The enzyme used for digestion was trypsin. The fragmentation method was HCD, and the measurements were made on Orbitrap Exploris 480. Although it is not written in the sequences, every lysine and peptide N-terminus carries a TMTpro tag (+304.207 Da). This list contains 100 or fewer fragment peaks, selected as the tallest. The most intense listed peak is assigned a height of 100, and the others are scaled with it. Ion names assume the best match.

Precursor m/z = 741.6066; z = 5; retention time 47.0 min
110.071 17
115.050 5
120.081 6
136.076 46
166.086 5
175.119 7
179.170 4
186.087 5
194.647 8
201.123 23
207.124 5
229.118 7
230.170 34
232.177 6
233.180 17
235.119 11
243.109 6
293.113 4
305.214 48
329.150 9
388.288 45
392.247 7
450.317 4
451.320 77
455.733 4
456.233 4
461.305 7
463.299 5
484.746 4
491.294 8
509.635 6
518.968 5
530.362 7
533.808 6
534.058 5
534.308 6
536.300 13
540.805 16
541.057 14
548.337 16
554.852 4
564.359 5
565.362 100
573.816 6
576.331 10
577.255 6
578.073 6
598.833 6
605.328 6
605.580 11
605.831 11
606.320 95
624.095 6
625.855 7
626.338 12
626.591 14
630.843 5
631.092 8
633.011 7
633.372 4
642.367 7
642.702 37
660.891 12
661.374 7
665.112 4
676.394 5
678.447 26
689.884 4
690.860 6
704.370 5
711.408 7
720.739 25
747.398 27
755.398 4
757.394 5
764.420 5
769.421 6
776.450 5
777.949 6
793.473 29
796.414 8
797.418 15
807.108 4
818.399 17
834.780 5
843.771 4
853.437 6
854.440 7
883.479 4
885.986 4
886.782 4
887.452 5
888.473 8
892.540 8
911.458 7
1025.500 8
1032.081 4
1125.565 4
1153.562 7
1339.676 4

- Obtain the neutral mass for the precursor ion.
  The expression (m/z − 1.00728) × 5 evaluates to 3702.997 Da.

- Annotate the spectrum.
  y1 +K (451.320); y2 +N (565.362); y3 +L (678.447); y4 +D (793.473); y5 +V (892.540); b1 +W (491.294); b2 +D (606.320); b4 +PD (818.399); b5(2+) +K (625.855); b6(2+) +A (661.374); b7(2+) +G (689.884); b8(2+) +D (747.398); b9(3+) +K (642.702); b11(3+) +PH (720.739); b12(3+) +M (764.420); b13(3+) +Q (807.108); y2-NH3 (548.337); y4-NH3 (776.450); a1 (463.299); int EV-CO (201.123); int PH-CO (207.124); int EV (229.118); int PH (235.119); int YE (293.113); int KP (530.362); int DKAG (676.394); int PDKAGD (888.473); imm(H) (110.071); imm(Y) (136.076); tag ion (305.214)

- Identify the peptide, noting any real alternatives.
  WDPDKAGDKPHMQTYEVDLNK
Conf.: 99%